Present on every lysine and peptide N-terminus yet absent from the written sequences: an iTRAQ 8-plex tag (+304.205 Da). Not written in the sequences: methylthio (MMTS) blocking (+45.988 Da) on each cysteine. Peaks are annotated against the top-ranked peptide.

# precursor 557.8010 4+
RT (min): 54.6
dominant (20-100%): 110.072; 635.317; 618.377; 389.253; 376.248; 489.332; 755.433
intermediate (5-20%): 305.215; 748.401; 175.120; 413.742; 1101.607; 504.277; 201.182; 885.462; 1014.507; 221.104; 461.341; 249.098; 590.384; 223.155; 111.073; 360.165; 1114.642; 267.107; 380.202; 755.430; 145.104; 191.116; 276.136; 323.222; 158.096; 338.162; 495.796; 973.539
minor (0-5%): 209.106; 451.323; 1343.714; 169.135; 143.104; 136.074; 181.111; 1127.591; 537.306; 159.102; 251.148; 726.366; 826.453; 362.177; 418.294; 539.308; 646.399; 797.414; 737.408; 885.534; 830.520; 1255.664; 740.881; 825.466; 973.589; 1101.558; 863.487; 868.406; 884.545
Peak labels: y1 +R (175.120), y3 +LT (389.253), y4 +D (504.277), y5 +M (635.317), y6 +I (748.401), y7 +H (885.462), y8 +E (1014.507), y9 +L (1127.591), y10 +Q (1255.664), b1 +A (376.248), b2 +L (489.332), b3 +E (618.377), b4 +H (755.433), b5^2+ +A (413.742), b6 +F (973.539), b7 +Q (1101.607), b9 +LE (1343.714), a2 (461.341), a3 (590.384), internal EH-H2O (249.098), internal EH (267.107), internal FQ (276.136), immonium H (110.072), intact tag (305.215)
Top candidate: ALEHAFQLEHIMDLTR
Confidence in the match: very strong, 99%
Molecular formula: C92[13C]7H158N27[15N]O28S; Precursor mass error: +1.0 ppm; Explained intensity: 74%; Cleavages seen: 14 of 15; From protein: Cytoplasmic dynein 1 heavy chain 1 (DYNC1H1, Q14204); Order not fixed by the main ion series: L14-T15

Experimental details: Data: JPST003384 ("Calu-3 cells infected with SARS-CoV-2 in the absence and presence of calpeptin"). Source organism: Homo sapiens. The sample: strain: Calu-3; material: cells. Proteolysis: trypsin. MS used: TripleTOF 5600.